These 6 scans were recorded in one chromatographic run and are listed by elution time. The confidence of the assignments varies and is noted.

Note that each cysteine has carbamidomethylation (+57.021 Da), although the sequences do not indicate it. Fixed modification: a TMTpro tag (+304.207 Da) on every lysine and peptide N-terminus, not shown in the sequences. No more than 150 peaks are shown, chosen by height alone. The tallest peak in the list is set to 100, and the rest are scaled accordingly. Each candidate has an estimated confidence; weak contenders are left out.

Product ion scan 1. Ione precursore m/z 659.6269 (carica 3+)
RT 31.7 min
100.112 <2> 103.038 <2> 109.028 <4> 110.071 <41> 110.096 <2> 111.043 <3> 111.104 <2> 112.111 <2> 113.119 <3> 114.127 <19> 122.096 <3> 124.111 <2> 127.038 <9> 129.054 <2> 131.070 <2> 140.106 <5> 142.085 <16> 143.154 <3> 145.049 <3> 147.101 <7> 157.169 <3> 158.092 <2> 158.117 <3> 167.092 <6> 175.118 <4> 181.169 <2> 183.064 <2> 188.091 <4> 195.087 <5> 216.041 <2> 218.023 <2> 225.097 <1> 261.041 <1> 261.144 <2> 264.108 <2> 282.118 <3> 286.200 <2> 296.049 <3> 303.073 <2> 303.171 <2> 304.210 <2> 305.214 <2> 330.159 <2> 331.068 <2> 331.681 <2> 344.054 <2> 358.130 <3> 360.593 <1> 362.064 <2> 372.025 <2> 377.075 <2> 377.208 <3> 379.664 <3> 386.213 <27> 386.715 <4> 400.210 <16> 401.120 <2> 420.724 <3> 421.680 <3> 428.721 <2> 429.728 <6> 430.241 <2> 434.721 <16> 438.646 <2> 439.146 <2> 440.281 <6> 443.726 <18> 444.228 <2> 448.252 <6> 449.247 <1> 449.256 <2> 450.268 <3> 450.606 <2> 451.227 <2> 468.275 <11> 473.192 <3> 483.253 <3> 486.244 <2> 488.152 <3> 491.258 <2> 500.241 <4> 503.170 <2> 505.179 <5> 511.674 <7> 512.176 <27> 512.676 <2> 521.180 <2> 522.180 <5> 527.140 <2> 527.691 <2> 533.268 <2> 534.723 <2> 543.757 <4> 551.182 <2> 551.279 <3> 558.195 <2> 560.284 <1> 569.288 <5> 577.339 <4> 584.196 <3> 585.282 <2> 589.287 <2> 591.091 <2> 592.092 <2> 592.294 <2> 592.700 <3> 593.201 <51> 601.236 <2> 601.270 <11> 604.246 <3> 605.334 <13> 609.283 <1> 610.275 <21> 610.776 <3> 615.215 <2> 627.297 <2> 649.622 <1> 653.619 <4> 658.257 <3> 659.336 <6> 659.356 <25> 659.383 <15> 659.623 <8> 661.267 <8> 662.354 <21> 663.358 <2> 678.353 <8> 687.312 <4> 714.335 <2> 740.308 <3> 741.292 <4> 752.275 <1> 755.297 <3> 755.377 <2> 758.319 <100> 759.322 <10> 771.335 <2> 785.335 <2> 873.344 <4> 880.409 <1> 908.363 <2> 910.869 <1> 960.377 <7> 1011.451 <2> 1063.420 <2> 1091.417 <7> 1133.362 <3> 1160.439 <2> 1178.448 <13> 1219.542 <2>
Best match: YHGHSMSDPGVSY[+79.9663]R
Confidence: 99%
Monoisotopic mass: 1975.8573 Da; Backbone bonds with an ion: 12 of 13; Residues whose order the peaks leave open: S12-Y13
Fragment ions:
175.118,y1
505.179,y3
604.246,y4
661.267,y5
758.319,y6
379.664,y6^2
873.344,y7
960.377,y8
1091.417,y9
1178.448,y10
755.297,y13^2
468.275,b1
605.334,b2
303.171,b2^2
662.354,b3
331.681,b3^2
400.210,b4^2
443.726,b5^2
1219.542,b8
610.275,b8^2
687.312,b10^2
158.092,y1-NH3
401.120,y2-NH3
488.152,y3-NH3
740.308,y6-H2O
741.292,y6-NH3
1160.439,y10-H2O
434.721,b5-H2O^2
500.241,b6-H2O^2
543.757,b7-H2O^2
601.270,b8-H2O^2
440.281,a1
577.339,a2
653.619,precursor-H2O^3
659.623,precursor^3
167.092,int. HG-CO
195.087,int. HG
225.097,int. HS
264.108,int. GHS-H2O
282.118,int. GHS
303.073,int. SY[+79.9663]-CO
331.068,int. SY[+79.9663]
110.071,imm(H)
216.041,imm(Y(ph))
305.214,tag ion
444.228,b5^2+i
610.776,b8^2+i
663.358,b3+i
759.322,y6+i

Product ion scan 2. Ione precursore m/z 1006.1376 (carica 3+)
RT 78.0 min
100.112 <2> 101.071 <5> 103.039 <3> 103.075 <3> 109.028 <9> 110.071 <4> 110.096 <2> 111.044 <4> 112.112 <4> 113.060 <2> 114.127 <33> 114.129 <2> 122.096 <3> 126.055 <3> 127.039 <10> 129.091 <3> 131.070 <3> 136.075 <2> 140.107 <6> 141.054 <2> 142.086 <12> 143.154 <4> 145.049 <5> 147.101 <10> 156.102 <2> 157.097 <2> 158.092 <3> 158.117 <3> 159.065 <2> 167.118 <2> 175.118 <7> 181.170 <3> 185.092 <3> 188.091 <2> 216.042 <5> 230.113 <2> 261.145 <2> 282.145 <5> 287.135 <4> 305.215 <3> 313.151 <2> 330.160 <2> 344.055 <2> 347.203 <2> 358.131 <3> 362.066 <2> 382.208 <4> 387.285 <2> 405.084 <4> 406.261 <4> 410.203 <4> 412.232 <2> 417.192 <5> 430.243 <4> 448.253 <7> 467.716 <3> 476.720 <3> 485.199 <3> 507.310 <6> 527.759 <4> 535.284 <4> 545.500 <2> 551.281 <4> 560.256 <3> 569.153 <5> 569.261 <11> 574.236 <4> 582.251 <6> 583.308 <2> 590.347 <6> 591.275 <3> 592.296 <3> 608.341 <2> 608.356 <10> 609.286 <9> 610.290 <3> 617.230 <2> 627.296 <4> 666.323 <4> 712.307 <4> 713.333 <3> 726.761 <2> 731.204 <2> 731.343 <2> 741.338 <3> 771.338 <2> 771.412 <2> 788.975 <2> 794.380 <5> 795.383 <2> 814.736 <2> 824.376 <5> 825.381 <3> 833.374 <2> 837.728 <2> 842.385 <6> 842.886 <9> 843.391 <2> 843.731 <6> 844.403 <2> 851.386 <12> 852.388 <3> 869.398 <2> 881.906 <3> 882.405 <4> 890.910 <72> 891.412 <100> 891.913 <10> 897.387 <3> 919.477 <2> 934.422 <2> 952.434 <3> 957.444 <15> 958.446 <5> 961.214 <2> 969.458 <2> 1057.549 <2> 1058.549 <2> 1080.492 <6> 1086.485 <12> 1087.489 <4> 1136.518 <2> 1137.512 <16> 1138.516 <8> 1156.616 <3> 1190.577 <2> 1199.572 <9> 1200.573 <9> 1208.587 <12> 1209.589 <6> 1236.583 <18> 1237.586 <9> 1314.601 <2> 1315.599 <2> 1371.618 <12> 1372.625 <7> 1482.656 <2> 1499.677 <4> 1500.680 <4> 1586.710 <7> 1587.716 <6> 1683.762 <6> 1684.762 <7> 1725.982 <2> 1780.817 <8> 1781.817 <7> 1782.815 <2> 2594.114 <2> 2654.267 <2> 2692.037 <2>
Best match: TTTY[+79.9663]TQGVPPSQGDLEYQMSTTAR
Confidence: 99%
Monoisotopic mass: 3015.3857 Da; Backbone bonds with an ion: 22 of 23; Residues whose order the peaks leave open: T22-A23
Fragment ions:
175.118,y1
347.203,y3
448.253,y4
535.284,y5
666.323,y6
794.380,y7
957.444,y8
1086.485,y9
1199.572,y10
1314.601,y11
1371.618,y12
1499.677,y13
1586.710,y14
1683.762,y15
842.385,y15^2
1780.817,y16
890.910,y16^2
406.261,b1
507.310,b2
608.356,b3
851.386,b4
952.434,b5
1080.492,b6
1137.512,b7
1236.583,b8
158.092,y1-NH3
430.243,y4-H2O
1482.656,y13-NH3
741.338,y13-H2O^2
881.906,y16-H2O^2
882.405,y16-NH3^2
2594.114,y23-NH3
590.347,b3-H2O
833.374,b4-H2O
934.422,b5-H2O
1208.587,a8
157.097,int. GV
185.092,int. PS
230.113,int. TQ
282.145,int. PPS
287.135,int. TQG
313.151,int. PSQ
382.208,int. QGVP
410.203,int. PPSQ
485.199,int. PSQGD
582.251,int. PPSQGD
101.071,imm(Q)
136.075,imm(Y)
216.042,imm(Y(ph))
305.215,tag ion
795.383,y7+i
842.886,y15^2+i
843.391,y15^2+2i
852.388,b4+i
891.412,y16^2+i
891.913,y16^2+2i
958.446,y8+i
1087.489,y9+i
1138.516,b7+i
1200.573,y10+i
1209.589,a8+i
1237.586,b8+i
1315.599,y11+i
1372.625,y12+i
1500.680,y13+i
1587.716,y14+i
1684.762,y15+i
1781.817,y16+i
1782.815,y16+2i

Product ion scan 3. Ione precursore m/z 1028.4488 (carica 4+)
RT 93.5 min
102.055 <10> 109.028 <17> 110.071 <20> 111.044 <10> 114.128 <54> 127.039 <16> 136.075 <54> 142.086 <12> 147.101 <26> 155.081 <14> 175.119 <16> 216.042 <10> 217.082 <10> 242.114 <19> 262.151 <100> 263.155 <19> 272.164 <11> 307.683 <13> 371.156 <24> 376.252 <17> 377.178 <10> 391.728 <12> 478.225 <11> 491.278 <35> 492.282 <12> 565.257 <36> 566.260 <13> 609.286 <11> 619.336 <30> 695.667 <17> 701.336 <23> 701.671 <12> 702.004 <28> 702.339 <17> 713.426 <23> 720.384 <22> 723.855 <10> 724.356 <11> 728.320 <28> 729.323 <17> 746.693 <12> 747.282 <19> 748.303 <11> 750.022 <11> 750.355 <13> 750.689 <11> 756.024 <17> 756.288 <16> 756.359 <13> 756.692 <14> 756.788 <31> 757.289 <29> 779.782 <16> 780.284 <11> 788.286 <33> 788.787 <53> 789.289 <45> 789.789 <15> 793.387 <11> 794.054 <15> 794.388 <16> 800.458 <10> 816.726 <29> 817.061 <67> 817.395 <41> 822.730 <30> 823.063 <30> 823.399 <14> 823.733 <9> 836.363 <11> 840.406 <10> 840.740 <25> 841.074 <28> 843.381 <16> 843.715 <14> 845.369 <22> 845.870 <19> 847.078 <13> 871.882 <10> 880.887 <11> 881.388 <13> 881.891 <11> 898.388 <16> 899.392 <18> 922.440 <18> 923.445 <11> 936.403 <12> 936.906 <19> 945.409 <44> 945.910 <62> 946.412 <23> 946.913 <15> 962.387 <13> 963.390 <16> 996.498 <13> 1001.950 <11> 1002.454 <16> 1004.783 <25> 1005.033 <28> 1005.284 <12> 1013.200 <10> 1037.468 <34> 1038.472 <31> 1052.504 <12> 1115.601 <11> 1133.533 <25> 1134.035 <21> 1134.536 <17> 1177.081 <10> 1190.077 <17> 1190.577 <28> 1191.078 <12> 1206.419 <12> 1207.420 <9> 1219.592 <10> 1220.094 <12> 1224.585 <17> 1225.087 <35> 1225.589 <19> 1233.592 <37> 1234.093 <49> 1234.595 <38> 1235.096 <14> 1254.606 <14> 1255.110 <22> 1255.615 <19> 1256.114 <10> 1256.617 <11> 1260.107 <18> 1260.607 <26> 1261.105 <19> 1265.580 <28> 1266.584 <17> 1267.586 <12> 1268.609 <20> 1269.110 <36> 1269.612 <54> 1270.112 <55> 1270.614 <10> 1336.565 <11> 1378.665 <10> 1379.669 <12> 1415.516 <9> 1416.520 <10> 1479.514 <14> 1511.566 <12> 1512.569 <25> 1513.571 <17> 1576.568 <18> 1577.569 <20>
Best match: ADGATSDDLDLHDDRLSYLSAPGSEY[+79.9663]SM[+15.9949]YSTDSR
Confidence: 85%
Close rivals: ADGATSDDLDLHDDRLSY[+79.9663]LSAPGSEYSM[+15.9949]YSTDSR, 10%
The fragments leave the site open.
Monoisotopic mass: 4109.7646 Da; Backbone bonds with an ion: 18 of 33; Residues whose order the peaks leave open: G3-A4, S6-D7, L9-D10, H12-S17, Y18-L19, S20-A21, P22-Y26, S27-M28
Fragment ions for the leading candidate:
175.119,y1
262.151,y2
377.178,y3
478.225,y4
565.257,y5
728.320,y6
962.387,y8
788.286,y13^2
376.252,b1
491.278,b2
619.336,b4
720.384,b5
922.440,b7
1037.468,b8
1265.580,b10
1378.665,b11
701.336,b17^3
793.387,b19^3
1268.609,b21^2
898.388,y8-CH4SO
1511.566,y13-CH4SO
756.288,y13-CH4SO^2
1224.585,b20-NH3^2
1260.107,b21-NH3^2
242.114,int. PGS
371.156,int. PGSE
102.055,imm(E)
110.071,imm(H)
136.075,imm(Y)
216.042,imm(Y(ph))
263.155,y2+i
492.282,b2+i
566.260,y5+i
701.671,b17^3+i
702.004,b17^3+2i
702.339,b17^3+3i
729.323,y6+i
788.787,y13^2+i
789.289,y13^2+2i
789.789,y13^2+3i
899.392,y8-CH4SO+i
923.445,b7+i
1038.472,b8+i
1225.087,b20-NH3^2+i
1225.589,b20-NH3^2+2i
1260.607,b21-NH3^2+i
1261.105,b21-NH3^2+2i
1266.584,b10+i
1267.586,b10+2i
1269.110,b21^2+i
1269.612,b21^2+2i
1270.112,b21^2+3i
1379.669,b11+i

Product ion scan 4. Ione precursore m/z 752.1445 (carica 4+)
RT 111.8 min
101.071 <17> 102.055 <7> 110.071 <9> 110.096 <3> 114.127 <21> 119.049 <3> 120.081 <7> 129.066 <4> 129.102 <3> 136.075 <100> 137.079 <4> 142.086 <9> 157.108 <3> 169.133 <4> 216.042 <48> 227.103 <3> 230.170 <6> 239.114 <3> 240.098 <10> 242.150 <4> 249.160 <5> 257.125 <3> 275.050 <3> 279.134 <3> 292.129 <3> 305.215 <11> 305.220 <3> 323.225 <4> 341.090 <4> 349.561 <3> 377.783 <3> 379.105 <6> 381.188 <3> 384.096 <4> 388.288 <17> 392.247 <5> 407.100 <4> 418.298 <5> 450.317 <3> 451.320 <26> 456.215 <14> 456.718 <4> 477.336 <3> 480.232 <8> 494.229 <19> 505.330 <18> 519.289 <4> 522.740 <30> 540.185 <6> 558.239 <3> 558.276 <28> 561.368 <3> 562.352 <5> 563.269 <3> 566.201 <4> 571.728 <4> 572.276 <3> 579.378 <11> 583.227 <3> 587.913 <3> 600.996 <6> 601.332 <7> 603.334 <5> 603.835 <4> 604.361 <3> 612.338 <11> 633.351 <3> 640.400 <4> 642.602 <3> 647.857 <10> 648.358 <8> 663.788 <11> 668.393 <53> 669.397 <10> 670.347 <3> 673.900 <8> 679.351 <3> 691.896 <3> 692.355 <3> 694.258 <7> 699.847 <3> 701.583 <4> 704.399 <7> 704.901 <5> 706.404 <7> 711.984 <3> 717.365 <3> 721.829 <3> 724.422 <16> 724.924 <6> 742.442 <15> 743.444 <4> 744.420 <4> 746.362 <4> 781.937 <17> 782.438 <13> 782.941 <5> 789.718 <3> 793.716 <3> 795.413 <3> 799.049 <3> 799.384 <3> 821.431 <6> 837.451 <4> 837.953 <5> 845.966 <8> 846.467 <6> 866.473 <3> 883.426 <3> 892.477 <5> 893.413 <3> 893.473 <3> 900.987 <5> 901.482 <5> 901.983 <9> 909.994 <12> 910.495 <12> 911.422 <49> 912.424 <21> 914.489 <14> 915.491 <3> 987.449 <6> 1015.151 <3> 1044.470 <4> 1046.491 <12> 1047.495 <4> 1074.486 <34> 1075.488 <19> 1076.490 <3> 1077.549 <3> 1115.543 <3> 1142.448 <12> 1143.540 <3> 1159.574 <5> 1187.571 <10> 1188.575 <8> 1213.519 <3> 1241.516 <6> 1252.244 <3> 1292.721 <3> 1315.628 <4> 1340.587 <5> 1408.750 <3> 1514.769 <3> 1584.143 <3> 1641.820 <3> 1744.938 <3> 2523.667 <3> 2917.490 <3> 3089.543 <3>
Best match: SLYY[+79.9663]YIQQDTKGDYQK
Confidence: 99%
Monoisotopic mass: 3004.5405 Da; Backbone bonds with an ion: 14 of 15; Residues whose order the peaks leave open: G12-D13
Fragment ions:
451.320,y1
579.378,y2
742.442,y3
914.489,y5
673.900,y6^2
724.422,y7^2
781.937,y8^2
845.966,y9^2
909.994,y10^2
392.247,b1
505.330,b2
668.393,b3
911.422,b4
1074.486,b5
1187.571,b6
1315.628,b7
561.368,y2-H2O
562.352,y2-NH3
837.451,y9-NH3^2
900.987,y10-H2O^2
893.413,b4-H2O
477.336,a2
640.400,a3
883.426,a4
1046.491,a5
1159.574,a6
242.150,int. IQ
257.125,int. QQ
292.129,int. YQ
379.105,int. YY[+79.9663]-CO
407.100,int. YY[+79.9663]
706.404,int. DTKG
101.071,imm(Q)
136.075,imm(Y)
216.042,imm(Y(ph))
305.215,tag ion
137.079,imm(Y)+i
669.397,b3+i
724.924,y7^2+i
743.444,y3+i
782.438,y8^2+i
782.941,y8^2+2i
837.953,y9-NH3^2+i
846.467,y9^2+i
901.482,y10-H2O^2+i
901.983,y10-H2O^2+2i
910.495,y10^2+i
912.424,b4+i
915.491,y5+i
1047.495,a5+i
1075.488,b5+i
1076.490,b5+2i
1188.575,b6+i

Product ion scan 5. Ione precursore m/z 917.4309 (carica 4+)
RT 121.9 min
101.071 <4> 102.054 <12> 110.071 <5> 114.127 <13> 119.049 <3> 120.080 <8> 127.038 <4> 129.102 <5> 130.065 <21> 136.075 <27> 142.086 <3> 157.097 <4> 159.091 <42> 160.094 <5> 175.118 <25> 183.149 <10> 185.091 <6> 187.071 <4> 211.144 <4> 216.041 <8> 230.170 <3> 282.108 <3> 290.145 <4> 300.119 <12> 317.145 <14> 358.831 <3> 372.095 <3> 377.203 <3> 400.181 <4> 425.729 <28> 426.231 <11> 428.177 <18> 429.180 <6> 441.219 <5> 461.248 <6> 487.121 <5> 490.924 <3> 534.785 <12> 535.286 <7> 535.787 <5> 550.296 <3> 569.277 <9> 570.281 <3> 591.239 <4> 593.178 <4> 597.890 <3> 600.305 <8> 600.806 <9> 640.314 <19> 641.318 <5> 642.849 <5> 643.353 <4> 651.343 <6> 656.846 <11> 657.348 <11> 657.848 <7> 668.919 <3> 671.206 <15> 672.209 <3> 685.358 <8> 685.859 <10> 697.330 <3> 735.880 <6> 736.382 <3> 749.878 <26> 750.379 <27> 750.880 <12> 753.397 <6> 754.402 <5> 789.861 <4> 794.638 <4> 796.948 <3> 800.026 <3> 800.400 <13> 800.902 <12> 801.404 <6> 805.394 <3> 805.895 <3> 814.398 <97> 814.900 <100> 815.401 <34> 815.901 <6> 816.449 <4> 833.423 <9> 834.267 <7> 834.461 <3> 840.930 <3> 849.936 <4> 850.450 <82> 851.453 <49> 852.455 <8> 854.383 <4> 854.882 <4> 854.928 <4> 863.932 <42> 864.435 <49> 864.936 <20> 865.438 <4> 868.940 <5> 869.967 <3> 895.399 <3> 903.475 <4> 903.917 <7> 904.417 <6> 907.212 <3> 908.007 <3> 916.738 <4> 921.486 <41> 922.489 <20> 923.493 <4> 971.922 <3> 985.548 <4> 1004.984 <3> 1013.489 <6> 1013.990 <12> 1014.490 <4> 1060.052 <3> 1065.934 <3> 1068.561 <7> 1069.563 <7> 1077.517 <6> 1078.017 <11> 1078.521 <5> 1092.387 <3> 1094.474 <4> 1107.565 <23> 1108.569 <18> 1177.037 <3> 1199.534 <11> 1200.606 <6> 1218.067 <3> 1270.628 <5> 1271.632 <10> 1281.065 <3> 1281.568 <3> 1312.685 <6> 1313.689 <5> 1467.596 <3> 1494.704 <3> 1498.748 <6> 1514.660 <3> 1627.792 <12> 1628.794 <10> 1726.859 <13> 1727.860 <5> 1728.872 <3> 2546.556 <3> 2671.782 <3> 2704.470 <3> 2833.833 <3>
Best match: LRSYEDMIGEEVPSDQY[+79.9663]YWAPLAQHER
Confidence: 98%
Monoisotopic mass: 3665.6823 Da; Backbone bonds with an ion: 18 of 26; Residues whose order the peaks leave open: L1-D6, P13-D15, H25-E26
Fragment ions:
175.118,y1
441.219,y3
569.277,y4
640.314,y5
753.397,y6
377.203,y6^2
850.450,y7
425.729,y7^2
921.486,y8
461.248,y8^2
1107.565,y9
1270.628,y10
1068.561,b6
534.785,b6^2
600.305,b7^2
1312.685,b8
656.846,b8^2
685.358,b9^2
1498.748,b10
749.878,b10^2
1627.792,b11
814.398,b11^2
1726.859,b12
863.932,b12^2
1013.489,b15^2
1077.517,b16^2
833.423,y7-NH3
903.475,y8-H2O
805.394,b11-H2O^2
854.928,b12-H2O^2
1004.984,b15-NH3^2
157.097,int. PS-CO
183.149,int. PL-CO
185.091,int. PS
187.071,int. GE
211.144,int. PL
282.108,int. PSD-H2O
300.119,int. PSD
372.095,int. QY[+79.9663]
428.177,int. PSDQ
487.121,int. DQY[+79.9663]
593.178,int. Y[+79.9663]YW
671.206,int. PSDQY[+79.9663]
834.267,int. PSDQY[+79.9663]Y
101.071,imm(Q)
102.054,imm(E)
110.071,imm(H)
136.075,imm(Y)
159.091,imm(W)
216.041,imm(Y(ph))
160.094,imm(W)+i
426.231,y7^2+i
429.180,int. PSDQ+i
535.286,b6^2+i
535.787,b6^2+2i
570.281,y4+i
600.806,b7^2+i
641.318,y5+i
657.348,b8^2+i
657.848,b8^2+2i
672.209,int. PSDQY[+79.9663]+i
685.859,b9^2+i
750.379,b10^2+i
750.880,b10^2+2i
754.402,y6+i
805.895,b11-H2O^2+i
814.900,b11^2+i
815.401,b11^2+2i
815.901,b11^2+3i
851.453,y7+i
852.455,y7+2i
864.435,b12^2+i
864.936,b12^2+2i
865.438,b12^2+3i
922.489,y8+i
923.493,y8+2i
1013.990,b15^2+i
1014.490,b15^2+2i
1069.563,b6+i
1078.017,b16^2+i
1078.521,b16^2+2i
1108.569,y9+i
1313.689,b8+i
1628.794,b11+i
1727.860,b12+i
1728.872,b12+2i

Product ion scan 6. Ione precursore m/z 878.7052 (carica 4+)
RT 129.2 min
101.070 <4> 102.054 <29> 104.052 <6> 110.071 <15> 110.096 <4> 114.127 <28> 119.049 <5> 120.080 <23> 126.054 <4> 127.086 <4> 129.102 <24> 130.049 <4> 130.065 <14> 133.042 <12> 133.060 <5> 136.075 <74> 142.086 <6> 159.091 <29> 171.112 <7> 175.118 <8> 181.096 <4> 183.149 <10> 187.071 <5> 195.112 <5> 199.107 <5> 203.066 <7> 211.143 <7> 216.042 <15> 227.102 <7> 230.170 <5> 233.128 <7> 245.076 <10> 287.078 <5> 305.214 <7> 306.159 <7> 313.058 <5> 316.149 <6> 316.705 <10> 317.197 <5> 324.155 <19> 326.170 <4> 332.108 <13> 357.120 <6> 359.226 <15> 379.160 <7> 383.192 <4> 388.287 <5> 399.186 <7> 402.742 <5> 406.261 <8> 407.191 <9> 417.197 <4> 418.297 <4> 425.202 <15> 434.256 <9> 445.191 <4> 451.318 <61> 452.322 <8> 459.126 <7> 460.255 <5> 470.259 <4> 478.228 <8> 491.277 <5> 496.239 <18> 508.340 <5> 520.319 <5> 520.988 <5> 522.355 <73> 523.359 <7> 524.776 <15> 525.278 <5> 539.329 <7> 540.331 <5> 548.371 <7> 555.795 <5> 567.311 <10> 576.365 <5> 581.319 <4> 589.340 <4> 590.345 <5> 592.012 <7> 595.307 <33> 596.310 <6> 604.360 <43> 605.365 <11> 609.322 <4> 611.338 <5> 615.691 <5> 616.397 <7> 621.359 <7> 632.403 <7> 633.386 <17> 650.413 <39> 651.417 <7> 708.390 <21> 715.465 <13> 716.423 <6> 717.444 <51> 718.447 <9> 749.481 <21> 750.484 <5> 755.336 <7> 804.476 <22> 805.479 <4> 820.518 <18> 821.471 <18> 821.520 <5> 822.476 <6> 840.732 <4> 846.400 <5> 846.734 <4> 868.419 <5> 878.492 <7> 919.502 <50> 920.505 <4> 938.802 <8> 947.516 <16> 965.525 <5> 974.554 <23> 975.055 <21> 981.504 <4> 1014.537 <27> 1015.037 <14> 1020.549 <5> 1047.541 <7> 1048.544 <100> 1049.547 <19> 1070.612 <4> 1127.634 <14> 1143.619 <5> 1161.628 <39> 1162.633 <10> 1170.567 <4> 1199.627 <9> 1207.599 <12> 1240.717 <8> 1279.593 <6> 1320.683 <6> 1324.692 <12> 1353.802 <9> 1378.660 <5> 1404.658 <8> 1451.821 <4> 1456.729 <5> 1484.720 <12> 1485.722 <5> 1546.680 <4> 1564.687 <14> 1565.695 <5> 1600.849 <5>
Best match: EGILSDEIYCPPET[+79.9663]AVLLGSYAVQAK
Confidence: 45%
Close rivals: EGILSDEIY[+79.9663]CPPETAVLLGSYAVQAK, 30%; EGILSDEIYCPPETAVLLGSY[+79.9663]AVQAK, 25%
The fragments leave the site open.
Fragment ions for the leading candidate:
451.318,y1
522.355,y2
650.413,y3
749.481,y4
820.518,y5
1070.612,y7
1127.634,y8
1240.717,y9
1353.802,y10
1014.537,y16^2
434.256,b1
491.277,b2
604.360,b3
717.444,b4
804.476,b5
919.502,b6
1048.544,b7
1161.628,b8
1324.692,b9
1484.720,b10
632.403,y3-H2O
633.386,y3-NH3
317.197,y3-NH3^2
1143.619,b8-H2O
406.261,a1
576.365,a3
1020.549,a7
1456.729,a10
171.112,int. GI
195.112,int. PP
199.107,int. PE-CO
203.066,int. SD
227.102,int. PE
245.076,int. DE
316.149,int. LSD
324.155,int. PPE
332.108,int. SDE
379.160,int. GSYA
445.191,int. LSDE
101.070,imm(Q)
102.054,imm(E)
133.042,imm(C(cam))
136.075,imm(Y)
305.214,tag ion
452.322,y1+i
523.359,y2+i
605.365,b3+i
651.417,y3+i
718.447,b4+i
750.484,y4+i
805.479,b5+i
821.520,y5+i
920.505,b6+i
1015.037,y16^2+i
1049.547,b7+i
1162.633,b8+i
1485.722,b10+i

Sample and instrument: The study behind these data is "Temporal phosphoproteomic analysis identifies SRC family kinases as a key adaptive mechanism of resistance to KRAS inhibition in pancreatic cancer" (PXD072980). The sample comes from Homo sapiens. Sample details: strain: Panc 04.03; material: pancreatic cancer cells. Digestion enzyme: trypsin. Instrument: Orbitrap Exploris 480 (fragmentation by HCD).